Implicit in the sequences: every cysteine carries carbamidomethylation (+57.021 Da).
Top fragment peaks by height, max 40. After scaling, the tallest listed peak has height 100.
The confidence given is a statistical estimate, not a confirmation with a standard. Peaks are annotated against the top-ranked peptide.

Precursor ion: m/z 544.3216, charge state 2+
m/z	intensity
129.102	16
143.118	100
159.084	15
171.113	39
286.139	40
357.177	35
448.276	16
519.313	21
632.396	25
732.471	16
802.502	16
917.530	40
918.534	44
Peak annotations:
- y8, 802.502
- y9, 917.530
- b2, 171.113
- b3, 286.139
- b4, 357.177
- y1-H2O, 129.102
- a2, 143.118
- y9 M+1, 918.534
Shortlist: {"GLDAAITSIVK": "very likely"}
Formula: C48H86N12O16
Mass error: +0.2 ppm
Intensity explained: 78%
Order taken from the database: G1-L2, A5-K11

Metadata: Experimental condition: material: biological traces on historical clothing; extract: SDS-PAGE single band, trypsin digest. Peptides were generated by digestion with trypsin. The mass spectrometer was Orbitrap Astral.